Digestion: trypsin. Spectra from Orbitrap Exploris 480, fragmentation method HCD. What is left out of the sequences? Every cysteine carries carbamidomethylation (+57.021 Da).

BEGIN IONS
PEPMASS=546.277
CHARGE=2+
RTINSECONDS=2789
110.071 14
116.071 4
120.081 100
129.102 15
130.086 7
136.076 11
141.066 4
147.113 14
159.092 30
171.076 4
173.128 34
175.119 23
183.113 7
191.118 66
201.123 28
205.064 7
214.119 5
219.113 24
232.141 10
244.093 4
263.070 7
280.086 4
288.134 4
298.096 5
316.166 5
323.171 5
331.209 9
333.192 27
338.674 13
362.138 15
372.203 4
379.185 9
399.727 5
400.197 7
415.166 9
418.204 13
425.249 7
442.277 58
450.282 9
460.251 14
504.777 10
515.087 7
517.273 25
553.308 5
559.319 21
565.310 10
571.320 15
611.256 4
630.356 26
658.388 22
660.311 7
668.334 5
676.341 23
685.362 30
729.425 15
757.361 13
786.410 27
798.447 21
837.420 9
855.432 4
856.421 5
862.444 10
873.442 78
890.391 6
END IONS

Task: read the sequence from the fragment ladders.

Precursor at m/z 546.277 and 2+, hence neutral mass 1090.539 Da.

y ions, from the C-terminus, starting at water plus a proton (19.018):
y1 175.119: +156.101 = R
y2 232.141: +57.022 = G
y4 442.277: +210.136 = a gap, perhaps L/I + P
y5 571.320: +129.043 = E
y6 685.362: +114.042 = N
y7 786.410: +101.048 = T
y8 873.442: +87.032 = S
How far from the last y ion to MH+? 218.10 = a gap, perhaps A + F

Combined: <gap 218.10>STNE<gap 210.136>GR. These steps give only the mass of each gap.

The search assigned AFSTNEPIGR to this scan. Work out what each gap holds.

218.10: AF, 218.106 by calculation
210.136: PI, 210.137 by calculation
The peptide's calculated mass is 1090.541 Da.

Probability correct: 99%
Matched peaks: 120.081 immonium F | 175.119 y1 | 191.118 a2 | 219.113 b2 | 232.141 y2 | 244.093 NE internal | 288.134 b3-H2O | 425.249 y4-NH3 | 442.277 y4 | 553.308 y5-H2O | 571.320 y5 | 668.334 y6-NH3 | 685.362 y6 | 786.410 y7 | 855.432 y8-H2O | 856.421 y8-NH3 | 873.442 y8